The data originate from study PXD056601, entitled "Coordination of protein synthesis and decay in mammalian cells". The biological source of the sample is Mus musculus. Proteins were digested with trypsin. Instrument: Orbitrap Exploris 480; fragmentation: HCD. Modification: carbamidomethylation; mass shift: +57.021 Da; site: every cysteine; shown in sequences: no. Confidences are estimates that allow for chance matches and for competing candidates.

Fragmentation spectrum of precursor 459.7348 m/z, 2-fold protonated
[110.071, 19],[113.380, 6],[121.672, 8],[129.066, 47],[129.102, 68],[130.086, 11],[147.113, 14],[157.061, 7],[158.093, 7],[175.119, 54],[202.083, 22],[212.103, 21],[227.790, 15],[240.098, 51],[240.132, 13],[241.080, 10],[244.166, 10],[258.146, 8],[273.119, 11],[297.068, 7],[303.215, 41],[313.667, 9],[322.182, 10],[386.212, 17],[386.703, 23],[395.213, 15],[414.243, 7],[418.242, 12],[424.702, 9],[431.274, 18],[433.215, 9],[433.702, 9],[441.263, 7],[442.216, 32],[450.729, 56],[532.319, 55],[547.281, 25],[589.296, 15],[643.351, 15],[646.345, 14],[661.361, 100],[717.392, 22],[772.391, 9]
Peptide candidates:
1) SNAVEDRK (secure)
Modifications: none
Elemental formula: C36H63N13O15
Precursor error: -1.8 ppm
Backbone bonds with an ion: 6 of 7
Source protein: CUGBP Elav-like family member 2 (Celf2, Q9Z0H4)
Residues: 126-133
Protein's organism: Mus musculus
Fragment assignments: 129.102 y1-H2O | 130.086 y1-NH3 | 147.113 y1 | 202.083 b2 | 273.119 b3 | 303.215 y2 | 418.242 y3 | 450.729 precursor-H2O++ | 547.281 y4 | 717.392 y6